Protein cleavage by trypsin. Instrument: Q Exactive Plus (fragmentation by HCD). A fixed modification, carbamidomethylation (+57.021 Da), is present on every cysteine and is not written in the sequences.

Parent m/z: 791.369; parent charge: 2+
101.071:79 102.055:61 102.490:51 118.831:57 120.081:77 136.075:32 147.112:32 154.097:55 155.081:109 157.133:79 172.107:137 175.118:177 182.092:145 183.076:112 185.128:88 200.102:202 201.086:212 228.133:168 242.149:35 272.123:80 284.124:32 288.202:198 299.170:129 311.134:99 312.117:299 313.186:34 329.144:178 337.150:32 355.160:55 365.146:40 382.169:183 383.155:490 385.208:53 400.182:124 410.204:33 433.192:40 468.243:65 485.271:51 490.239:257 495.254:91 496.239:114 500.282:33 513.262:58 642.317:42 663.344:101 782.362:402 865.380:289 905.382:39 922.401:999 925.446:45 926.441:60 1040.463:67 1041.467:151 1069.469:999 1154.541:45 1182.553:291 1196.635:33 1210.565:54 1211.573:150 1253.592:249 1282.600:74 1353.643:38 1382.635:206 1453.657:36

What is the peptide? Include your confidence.
#1 QAEALFGPYDWER: 0.99

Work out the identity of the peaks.
101.071 → a1
102.055 → imm E
120.081 → imm F
136.075 → imm Y
155.081 → int. GP
157.133 → int. AL-CO
172.107 → a2
175.118 → y1
182.092 → b2-H2O
183.076 → b2-NH3
185.128 → int. AL
200.102 → b2
201.086 → int. AE
272.123 → int. AEA
311.134 → b3-H2O
312.117 → b3-NH3
329.144 → b3
382.169 → b4-H2O
383.155 → b4-NH3
385.208 → int. AEAL
400.182 → b4
433.192 → y6²⁺
485.271 → a5
490.239 → y3
495.254 → b5-H2O
496.239 → b5-NH3
513.262 → b5
642.317 → b6-H2O
782.362 → precursor-H2O²⁺
865.380 → y6
905.382 → y7-NH3
922.401 → y7
1069.469 → y8
1182.553 → y9
1253.592 → y10
1382.635 → y11
1453.657 → y12
Further peaks fit a co-eluting peptide: LNAAGIDFDYPDIR, 2+, precursor 790.39. Ions: b2 228.133, y2 288.202, b3 299.170, y4 500.282, y5 663.344, y8 1040.463, y10 1210.565